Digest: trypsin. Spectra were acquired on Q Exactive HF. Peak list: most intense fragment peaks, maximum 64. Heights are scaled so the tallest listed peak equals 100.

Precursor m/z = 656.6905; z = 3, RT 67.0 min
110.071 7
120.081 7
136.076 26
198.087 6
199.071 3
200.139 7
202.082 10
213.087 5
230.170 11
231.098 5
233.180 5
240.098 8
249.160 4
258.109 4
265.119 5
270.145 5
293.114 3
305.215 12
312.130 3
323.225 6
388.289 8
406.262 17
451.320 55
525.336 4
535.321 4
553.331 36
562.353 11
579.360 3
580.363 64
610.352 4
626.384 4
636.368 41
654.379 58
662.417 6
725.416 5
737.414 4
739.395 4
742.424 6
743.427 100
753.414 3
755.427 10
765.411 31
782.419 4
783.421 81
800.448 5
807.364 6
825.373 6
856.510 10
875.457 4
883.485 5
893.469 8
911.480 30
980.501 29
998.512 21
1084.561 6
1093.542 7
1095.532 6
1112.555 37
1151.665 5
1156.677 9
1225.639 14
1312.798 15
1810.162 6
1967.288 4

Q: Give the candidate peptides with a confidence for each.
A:
- [+304.2071]-TFTEQSNIYEK[+304.2071] | confident

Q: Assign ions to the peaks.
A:
imm(F)	120.08
imm(Y)	136.08
internal SN	202.08
internal TE-H2O	213.09
internal TE	231.10
internal EQ-H2O	240.10
internal EQ	258.11
internal YE-CO	265.12
internal YE	293.11
cleaved tag	305.22
b_1	406.26
y_1	451.32
a_2	525.34
b_2-H2O	535.32
b_2	553.33
y_2-H2O	562.35
y_2	580.36
a_3	626.38
b_3-H2O	636.37
b_3	654.38
y_3-H2O	725.42
y_3	743.43
a_4	755.43
b_4-H2O	765.41
b_4	783.42
y_4	856.51
a_5	883.49
b_5-H2O	893.47
b_5	911.48
b_6-H2O	980.50
b_6	998.51
a_7	1084.56
b_7-NH3	1095.53
b_7	1112.56
b_8	1225.64